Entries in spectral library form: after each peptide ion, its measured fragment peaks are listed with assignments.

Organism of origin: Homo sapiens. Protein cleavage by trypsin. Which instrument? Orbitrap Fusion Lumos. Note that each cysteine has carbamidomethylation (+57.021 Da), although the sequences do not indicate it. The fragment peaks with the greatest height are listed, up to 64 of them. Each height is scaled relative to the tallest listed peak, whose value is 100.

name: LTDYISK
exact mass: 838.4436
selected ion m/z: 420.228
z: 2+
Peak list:
> peak 110.07 2
> peak 120.08 5
> peak 125.11 8
> peak 129.10 21 (y1-H2O+)
> peak 130.09 10 (y1-NH3+)
> peak 136.08 43 (immonium Y)
> peak 142.12 26
> peak 147.11 25 (y1+)
> peak 152.11 16
> peak 161.09 3
> peak 169.13 9
> peak 171.08 2
> peak 175.12 5
> peak 183.11 4 (internal-IS-H2O)
> peak 187.14 52 (a2+)
> peak 189.09 3 (internal-TD-CO)
> peak 197.13 5 (b2-H2O+)
> peak 198.12 2
> peak 199.11 2
> peak 201.12 7 (internal-IS)
> peak 215.14 21 (b2+)
> peak 216.13 16 (y2-H2O+)
> peak 217.08 12 (internal-TD)
> peak 217.12 2 (y2-NH3+)
> peak 227.07 3
> peak 234.14 100 (y2+)
> peak 246.13 17
> peak 249.16 9 (internal-YI-CO)
> peak 251.10 19 (internal-DY-CO)
> peak 260.20 3
> peak 261.16 4
> peak 274.12 5
> peak 277.15 5 (internal-YI)
> peak 279.10 27 (internal-DY)
> peak 312.16 3 (b3-H2O+)
> peak 313.68 2
> peak 329.22 3 (y3-H2O+)
> peak 330.17 3 (b3+)
> peak 347.23 35 (y3+)
> peak 352.15 2
> peak 362.14 4 (internal-TDY-H2O)
> peak 364.19 5 (internal-YIS)
> peak 380.15 59 (internal-TDY)
> peak 390.13 7
> peak 392.18 10 (internal-DYI)
> peak 402.22 2
> peak 403.20 5
> peak 465.23 8 (a4+)
> peak 475.22 2 (b4-H2O+)
> peak 479.21 4 (internal-DYIS)
> peak 492.28 2 (y4-H2O+)
> peak 493.23 6 (b4+)
> peak 510.29 40 (y4+)
> peak 562.26 3
> peak 578.27 2
> peak 580.26 4
> peak 607.31 3 (y5-H2O+)
> peak 608.30 2
> peak 625.32 63 (y5+)
> peak 682.35 2
> peak 708.36 10 (y6-H2O+)
> peak 726.37 98 (y6+)
> peak 736.35 11
> peak 738.37 2
//
Posterior probability: 99%

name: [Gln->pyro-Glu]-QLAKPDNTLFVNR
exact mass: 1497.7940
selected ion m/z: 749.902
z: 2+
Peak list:
> peak 129.10 61
> peak 130.09 2
> peak 136.08 2
> peak 147.11 4
> peak 159.09 2
> peak 173.13 3
> peak 175.12 7 (y1+)
> peak 183.15 2
> peak 185.17 4
> peak 199.18 2
> peak 200.14 21
> peak 201.12 2
> peak 213.09 5
> peak 213.16 3
> peak 217.13 2
> peak 228.13 2
> peak 230.08 2
> peak 235.11 2
> peak 243.14 2
> peak 245.13 4
> peak 275.21 3
> peak 279.13 2 (b3-NH3+)
> peak 289.16 2 (y2+)
> peak 294.18 6
> peak 357.21 2
> peak 374.24 2
> peak 388.23 3 (y3+)
> peak 392.19 3
> peak 489.26 2
> peak 515.26 2
> peak 520.30 2
> peak 531.28 3
> peak 535.30 5 (y4+)
> peak 538.30 44
> peak 586.28 2
> peak 586.77 4
> peak 602.33 6 (y10++)
> peak 603.32 2
> peak 609.29 2
> peak 627.12 2
> peak 636.33 4 (b6+)
> peak 648.38 2 (y5+)
> peak 652.80 3
> peak 666.32 2
> peak 726.35 4
> peak 727.37 2
> peak 732.39 3
> peak 740.90 2 (prec-H2O++)
> peak 794.43 2
> peak 797.40 3
> peak 813.39 3
> peak 834.41 2
> peak 863.47 11 (y7+)
> peak 911.43 3
> peak 978.51 4 (y8+)
> peak 979.50 2
> peak 1031.52 2
> peak 1051.46 2
> peak 1057.52 2
> peak 1058.52 6 (y9-NH3+)
> peak 1075.55 100 (y9+)
> peak 1143.49 2
> peak 1172.53 6
> peak 1223.62 3
//
Posterior probability: 99%

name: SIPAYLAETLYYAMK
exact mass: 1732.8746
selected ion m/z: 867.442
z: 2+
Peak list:
> peak 141.10 40 (internal-PA-CO)
> peak 147.11 9 (y1+)
> peak 169.10 79 (internal-PA)
> peak 173.13 53 (a2+)
> peak 186.12 4
> peak 201.12 7 (b2+)
> peak 207.11 4 (internal-AY-CO)
> peak 235.11 5 (internal-AY)
> peak 249.16 11 (internal-YL-CO)
> peak 277.15 9 (internal-YL)
> peak 278.15 16 (y2+)
> peak 298.18 4 (b3+)
> peak 302.14 4 (internal-AET)
> peak 304.17 5
> peak 327.13 3 (internal-YY)
> peak 332.16 91 (y3-NH3+)
> peak 348.19 6 (internal-AYL)
> peak 349.19 22 (y3+)
> peak 351.20 5 (b4-H2O+)
> peak 369.21 3 (b4+)
> peak 378.20 3 (internal-TLY)
> peak 397.21 5
> peak 398.17 7 (internal-YYA)
> peak 401.18 5
> peak 415.22 6 (internal-LAET)
> peak 417.25 21
> peak 445.24 23 (internal-IPAY)
> peak 488.29 7
> peak 512.25 35 (y4+)
> peak 514.27 8 (b5-H2O+)
> peak 516.28 12 (internal-PAYLA)
> peak 528.30 3
> peak 532.28 4 (b5+)
> peak 560.27 5
> peak 578.28 7
> peak 645.33 9 (internal-PAYLAE)
> peak 673.35 4
> peak 675.32 29 (y5+)
> peak 691.36 5
> peak 723.34 6
> peak 728.36 7
> peak 741.35 6
> peak 746.37 7
> peak 767.39 10 (y13++)
> peak 767.89 11 (y13++ M+1)
> peak 788.40 15 (y6+)
> peak 812.38 6
> peak 841.45 7
> peak 854.42 4
> peak 859.45 5
> peak 889.45 31 (y7+)
> peak 925.46 4
> peak 1000.48 6 (y8-H2O+)
> peak 1004.51 4
> peak 1018.49 42 (y8+)
> peak 1022.52 7
> peak 1071.52 6 (y9-H2O+)
> peak 1089.53 100 (y9+)
> peak 1099.54 3
> peak 1185.59 4 (y10-NH3+)
> peak 1202.61 50 (y10+)
> peak 1365.67 43 (y11+)
> peak 1436.71 20 (y12+)
> peak 1533.76 17 (y13+)
//
Posterior probability: 99%